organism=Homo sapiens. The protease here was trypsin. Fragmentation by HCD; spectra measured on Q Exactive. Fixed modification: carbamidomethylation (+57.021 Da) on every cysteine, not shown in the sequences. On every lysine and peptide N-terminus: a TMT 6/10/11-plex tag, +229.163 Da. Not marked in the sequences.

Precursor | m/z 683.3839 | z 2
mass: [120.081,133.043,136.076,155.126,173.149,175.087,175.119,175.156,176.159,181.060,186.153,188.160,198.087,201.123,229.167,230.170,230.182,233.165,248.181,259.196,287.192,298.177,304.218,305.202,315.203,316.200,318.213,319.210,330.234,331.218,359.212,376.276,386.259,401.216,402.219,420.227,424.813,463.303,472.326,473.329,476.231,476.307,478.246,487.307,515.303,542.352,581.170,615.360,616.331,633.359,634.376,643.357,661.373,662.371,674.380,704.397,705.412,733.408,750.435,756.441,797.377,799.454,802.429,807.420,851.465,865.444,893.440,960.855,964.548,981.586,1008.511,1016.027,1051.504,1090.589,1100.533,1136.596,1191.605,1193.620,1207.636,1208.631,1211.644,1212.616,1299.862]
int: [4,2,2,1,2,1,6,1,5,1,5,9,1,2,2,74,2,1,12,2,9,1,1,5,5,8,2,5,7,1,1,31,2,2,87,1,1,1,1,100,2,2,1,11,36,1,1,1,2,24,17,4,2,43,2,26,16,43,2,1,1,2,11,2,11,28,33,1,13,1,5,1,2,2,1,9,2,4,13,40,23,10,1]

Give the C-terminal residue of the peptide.
Residue: lysine (K).

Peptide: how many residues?
8 residues long.

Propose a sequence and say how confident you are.
GDLFACPK - 99%

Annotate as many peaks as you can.
120.081: F immonium; 133.043: C(cam) immonium; 230.170: cleaved tag; 259.196: a1; 287.192: b1; 376.276: y1; 402.219: b2; 473.329: y2; 487.307: a3; 515.303: b3; 616.331: y3-NH3; 633.359: y3; 634.376: a4; 662.371: b4; 674.380: precursor-H2O(2+); 704.397: y4; 705.412: a5; 733.408: b5; 851.465: y5; 865.444: a6; 893.440: b6; 964.548: y6

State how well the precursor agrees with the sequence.
Compared with the calculated m/z (683.3837), the error amounts to +0.3 ppm.

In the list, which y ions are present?
y1, y2, y3, y4, y5 and y6.

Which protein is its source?
ADP-ribose glycohydrolase OARD1 (OARD1, Q9Y530), residues 19 to 26.

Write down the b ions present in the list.
b1, b2, b3, b4, b5 and b6.